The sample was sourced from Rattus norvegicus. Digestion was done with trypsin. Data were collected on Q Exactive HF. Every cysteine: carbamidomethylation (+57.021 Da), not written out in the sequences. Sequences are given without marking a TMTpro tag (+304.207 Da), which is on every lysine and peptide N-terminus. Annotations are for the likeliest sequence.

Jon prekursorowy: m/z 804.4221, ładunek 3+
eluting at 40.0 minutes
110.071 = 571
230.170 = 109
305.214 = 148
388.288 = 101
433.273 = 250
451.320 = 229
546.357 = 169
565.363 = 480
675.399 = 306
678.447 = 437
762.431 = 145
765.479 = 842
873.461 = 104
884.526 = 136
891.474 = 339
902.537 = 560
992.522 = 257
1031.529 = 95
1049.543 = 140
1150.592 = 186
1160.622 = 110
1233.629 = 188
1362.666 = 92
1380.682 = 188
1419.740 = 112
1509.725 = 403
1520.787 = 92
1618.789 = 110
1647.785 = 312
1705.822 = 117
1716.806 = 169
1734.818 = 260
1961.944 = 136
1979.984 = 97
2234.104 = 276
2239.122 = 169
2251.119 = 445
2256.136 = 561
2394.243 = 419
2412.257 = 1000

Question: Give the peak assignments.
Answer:
451.320: y1 +K
565.363: y2 +N
678.447: y3 +L
765.479: y4 +S
902.537: y5 +H
1160.622: y7 +EE
1419.740: y10 +GTT
1520.787: y11 +T
433.273: b1 +Q
546.357: b2 +L
675.399: b3 +E
762.431: b4 +S
891.474: b5 +E
992.522: b6 +T
1049.543: b7 +G
1150.592: b8 +T
1380.682: b10 +TE
1509.725: b11 +E
884.526: y5-H2O
873.461: b5-H2O
1031.529: b7-H2O
1233.629: b9-H2O
1362.666: b10-H2O
110.071: imm(H)
305.214: cleaved tag

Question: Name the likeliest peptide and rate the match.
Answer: QLESETGTTEEHSLNK
Conf.: near certain

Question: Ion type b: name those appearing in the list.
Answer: b1, b2, b3, b4, b5, b6, b7, b8, b10 and b11.

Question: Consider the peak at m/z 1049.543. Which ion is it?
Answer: That peak, m/z 1049.543, is b7: the first 7 residues (QLESETG), charge 1+.

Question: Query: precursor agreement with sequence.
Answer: -1.2 ppm, based on a calculated m/z of 804.4230.